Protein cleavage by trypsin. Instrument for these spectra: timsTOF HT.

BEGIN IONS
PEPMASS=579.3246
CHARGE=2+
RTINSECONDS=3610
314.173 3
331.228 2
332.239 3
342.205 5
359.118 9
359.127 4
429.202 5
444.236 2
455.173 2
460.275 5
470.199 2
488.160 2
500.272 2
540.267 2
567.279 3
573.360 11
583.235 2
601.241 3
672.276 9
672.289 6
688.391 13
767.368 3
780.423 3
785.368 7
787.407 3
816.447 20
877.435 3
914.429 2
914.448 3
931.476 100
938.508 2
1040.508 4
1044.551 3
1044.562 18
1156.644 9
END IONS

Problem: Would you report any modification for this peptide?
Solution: The answer is no.

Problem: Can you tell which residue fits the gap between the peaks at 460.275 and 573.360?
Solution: Taking the difference yields 113.085, in agreement with leucine or isoleucine (L/I), residue mass 113.084.

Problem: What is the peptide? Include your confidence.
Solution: LIDQDLEALK (confidence 99%)

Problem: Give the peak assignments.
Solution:
331.228 → y3
460.275 → y4
573.360 → y5
688.391 → y6
816.447 → y7
931.476 → y8
1044.562 → y9
342.205 → b3
914.448 → y8-17
567.279 → b5-18
314.173 → int. LEA
359.118 → int. DQD
429.202 → int. DLEA

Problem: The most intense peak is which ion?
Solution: The ion at m/z 931.476 is y8, corresponding to the last 8 residues (DQDLEALK), charge 1+.

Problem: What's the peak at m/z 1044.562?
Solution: The ion observed at m/z 1044.562 is y9. It represents the last 9 residues (IDQDLEALK), charge 1+.

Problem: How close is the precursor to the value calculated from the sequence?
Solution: Calculation gives m/z 579.3243, hence an error of +0.6 ppm.